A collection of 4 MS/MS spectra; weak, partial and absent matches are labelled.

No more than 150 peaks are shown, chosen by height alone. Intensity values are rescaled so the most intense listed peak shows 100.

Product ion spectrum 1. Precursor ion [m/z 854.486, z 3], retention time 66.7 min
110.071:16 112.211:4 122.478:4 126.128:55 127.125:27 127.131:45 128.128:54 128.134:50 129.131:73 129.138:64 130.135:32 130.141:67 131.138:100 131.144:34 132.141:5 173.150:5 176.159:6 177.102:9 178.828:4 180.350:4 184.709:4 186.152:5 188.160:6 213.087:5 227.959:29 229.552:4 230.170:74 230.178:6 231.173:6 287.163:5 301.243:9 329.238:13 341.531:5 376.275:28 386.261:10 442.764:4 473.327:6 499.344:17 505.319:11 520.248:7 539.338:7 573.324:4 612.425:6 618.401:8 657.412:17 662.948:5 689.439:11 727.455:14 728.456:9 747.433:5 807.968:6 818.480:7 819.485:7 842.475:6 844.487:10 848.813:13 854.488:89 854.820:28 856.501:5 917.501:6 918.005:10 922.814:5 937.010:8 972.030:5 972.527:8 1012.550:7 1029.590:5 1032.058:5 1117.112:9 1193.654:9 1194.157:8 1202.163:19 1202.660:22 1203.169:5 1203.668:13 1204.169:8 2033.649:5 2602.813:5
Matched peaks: 376.275 y1, 505.319 y2, 618.401 y3, 689.439 y4, 818.480 y5, 917.501 y12++, 329.238 b1, 386.261 b2, 499.344 b3, 612.425 b4, 727.455 b5, 856.501 b6, 972.030 b14++, 301.243 a1, 230.170 intact tag, 126.128 reporter ion, 127.125 reporter ion, 127.131 reporter ion, 128.128 reporter ion, 128.134 reporter ion, 129.131 reporter ion, 129.138 reporter ion, 130.135 reporter ion, 130.141 reporter ion, 131.138 reporter ion, 131.144 reporter ion, 132.141 reporter ion 13C, 231.173 intact tag 13C, 728.456 b5 13C, 819.485 y5 13C, 918.005 y12++ 13C, 972.527 b14++ 13C
Peptide call: [+229.1629]-VGLIDETANNK[+229.1629]EEAIEK[+229.1629] picked at isotope +1 (low); or [+229.1629]-VGLIDETAN[+0.9840]NK[+229.1629]EEAIEK[+229.1629] (very low); or [+229.1629]-VGLIDETANN[+0.9840]K[+229.1629]EEAIEK[+229.1629] (very low)
Taxon: Drosophila melanogaster

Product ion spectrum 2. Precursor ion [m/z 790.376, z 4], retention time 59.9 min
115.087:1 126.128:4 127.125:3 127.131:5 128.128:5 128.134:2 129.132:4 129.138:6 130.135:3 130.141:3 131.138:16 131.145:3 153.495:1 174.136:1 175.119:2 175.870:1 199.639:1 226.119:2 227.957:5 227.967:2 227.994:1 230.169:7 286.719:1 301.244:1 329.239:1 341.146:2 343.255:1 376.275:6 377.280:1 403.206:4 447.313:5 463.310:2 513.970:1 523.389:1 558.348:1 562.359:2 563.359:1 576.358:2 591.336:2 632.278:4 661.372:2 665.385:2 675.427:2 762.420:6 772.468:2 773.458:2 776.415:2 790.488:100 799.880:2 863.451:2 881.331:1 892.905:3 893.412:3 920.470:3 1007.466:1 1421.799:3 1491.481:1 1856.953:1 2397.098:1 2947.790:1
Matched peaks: 175.119 y1, 403.206 y4, 632.278 y7, 799.880 y15++, 892.905 y17++, 329.239 b1, 591.336 b3, 776.415 b5, 863.451 b6, 920.470 b7, 301.244 a1, 341.146 internal PQD, 230.169 intact tag, 126.128 reporter ion, 127.125 reporter ion, 127.131 reporter ion, 128.128 reporter ion, 128.134 reporter ion, 129.132 reporter ion, 129.138 reporter ion, 130.135 reporter ion, 130.141 reporter ion, 131.138 reporter ion, 131.145 reporter ion, 893.412 y17++ 13C
Peptide call: [+229.1629]-VFDGQSGPQDLGEAYRPLNHDGGDGGNR picked at isotope +1 (fairly high); or [+229.1629]-VFDGQSGPQ[+0.9840]DLGEAYRPLNHDGGDGGNR (very low)
The extra dalton could be deamidation or an isotope peak.
Modified residues: a TMT 6/10/11-plex tag on the N-terminus
Bonds covered: 10 of 27
Taxon: Drosophila melanogaster

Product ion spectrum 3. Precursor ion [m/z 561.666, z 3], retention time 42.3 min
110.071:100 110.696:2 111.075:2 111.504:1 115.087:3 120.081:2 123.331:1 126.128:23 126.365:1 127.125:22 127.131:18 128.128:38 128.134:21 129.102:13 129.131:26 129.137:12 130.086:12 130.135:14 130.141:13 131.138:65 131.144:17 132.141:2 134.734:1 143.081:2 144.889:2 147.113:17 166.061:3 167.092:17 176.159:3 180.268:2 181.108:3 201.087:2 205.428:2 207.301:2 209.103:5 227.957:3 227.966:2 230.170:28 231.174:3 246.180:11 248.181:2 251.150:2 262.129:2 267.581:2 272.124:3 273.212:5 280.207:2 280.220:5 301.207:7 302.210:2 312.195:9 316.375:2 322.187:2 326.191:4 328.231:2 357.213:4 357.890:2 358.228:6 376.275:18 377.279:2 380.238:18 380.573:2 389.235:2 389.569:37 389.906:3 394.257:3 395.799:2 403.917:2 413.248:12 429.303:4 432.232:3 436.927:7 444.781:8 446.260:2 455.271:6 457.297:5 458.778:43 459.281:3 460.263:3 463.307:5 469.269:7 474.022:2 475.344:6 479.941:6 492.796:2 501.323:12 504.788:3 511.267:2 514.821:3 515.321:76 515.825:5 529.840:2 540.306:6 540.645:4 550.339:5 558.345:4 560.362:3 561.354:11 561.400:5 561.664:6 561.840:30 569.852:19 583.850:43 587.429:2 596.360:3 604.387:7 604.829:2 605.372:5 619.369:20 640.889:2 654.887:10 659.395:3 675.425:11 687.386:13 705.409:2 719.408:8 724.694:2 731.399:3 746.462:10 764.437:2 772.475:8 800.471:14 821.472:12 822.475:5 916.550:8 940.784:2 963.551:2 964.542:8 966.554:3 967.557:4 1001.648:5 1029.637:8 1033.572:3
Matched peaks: 376.275 y1, 475.344 y2, 604.387 y3, 675.425 y4, 746.462 y5, 429.303 b2, 558.345 b3, 687.386 b4, 800.471 b5, 469.269 b6++, 504.788 b7++, 540.306 b8++, 604.829 b9++, 460.263 b6-H2O++, 659.395 a4, 772.475 a5, 561.664 precursor+++, 272.124 internal AAE, 322.187 internal LHA, 110.071 Imm-H, 230.170 intact tag, 126.128 reporter ion, 127.125 reporter ion, 127.131 reporter ion, 128.128 reporter ion, 128.134 reporter ion, 129.131 reporter ion, 129.137 reporter ion, 130.135 reporter ion, 130.141 reporter ion, 131.138 reporter ion, 131.144 reporter ion, 111.075 Imm-H 13C, 132.141 reporter ion 13C, 231.174 intact tag 13C, 377.279 y1 13C
Peptide call: K[+229.1629]AEELHAAEVK[+229.1629] (fairly high)
Modified residues: a TMT 6/10/11-plex tag on K1 and a TMT 6/10/11-plex tag on K11
Bonds covered: 9 of 10

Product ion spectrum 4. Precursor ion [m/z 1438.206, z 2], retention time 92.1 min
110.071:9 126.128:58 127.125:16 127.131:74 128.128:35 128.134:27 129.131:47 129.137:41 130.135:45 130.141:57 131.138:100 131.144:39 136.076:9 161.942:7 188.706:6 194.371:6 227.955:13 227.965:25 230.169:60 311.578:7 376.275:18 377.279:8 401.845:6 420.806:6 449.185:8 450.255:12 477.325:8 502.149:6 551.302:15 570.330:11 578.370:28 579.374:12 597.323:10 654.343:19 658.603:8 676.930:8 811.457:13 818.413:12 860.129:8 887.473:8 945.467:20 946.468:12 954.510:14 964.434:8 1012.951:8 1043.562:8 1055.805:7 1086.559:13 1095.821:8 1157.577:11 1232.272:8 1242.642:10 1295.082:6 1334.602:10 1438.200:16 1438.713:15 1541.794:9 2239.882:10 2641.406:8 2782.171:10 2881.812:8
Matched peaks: 376.275 y1, 477.325 y2, 578.370 y3, 954.510 y6, 450.255 b2, 597.323 b3, 654.343 b4, 945.467 b6, 136.076 Imm-Y, 230.169 intact tag, 126.128 reporter ion, 127.125 reporter ion, 127.131 reporter ion, 128.128 reporter ion, 128.134 reporter ion, 129.131 reporter ion, 129.137 reporter ion, 130.135 reporter ion, 130.141 reporter ion, 131.138 reporter ion, 131.144 reporter ion, 377.279 y1 13C, 579.374 y3 13C, 946.468 b6 13C
Peptide call: [+229.1629]-YGFGYQLC[+57.0215]DEGIGVMFNDTTK[+229.1629] picked at isotope +2 (fairly high)
Modified residues: a TMT 6/10/11-plex tag on the N-terminus, carbamidomethylation on C8 and a TMT 6/10/11-plex tag on K21
Bonds covered: 8 of 20
Taxon: Drosophila melanogaster

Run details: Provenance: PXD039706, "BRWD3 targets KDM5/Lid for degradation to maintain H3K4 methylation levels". Organism: Drosophila melanogaster. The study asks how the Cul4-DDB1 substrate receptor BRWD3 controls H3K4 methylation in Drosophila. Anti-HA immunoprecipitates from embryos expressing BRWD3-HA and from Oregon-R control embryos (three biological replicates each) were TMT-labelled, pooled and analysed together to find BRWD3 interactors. Conditions of this sample: material: embryos; time: 18-24 h after egg laying; extract: anti-HA immunoprecipitation; mixed conditions: BRWD3-HA IP and Oregon-R control IP, 3 replicates each. The digesting enzyme was trypsin. Acquisition: HCD on Orbitrap Fusion.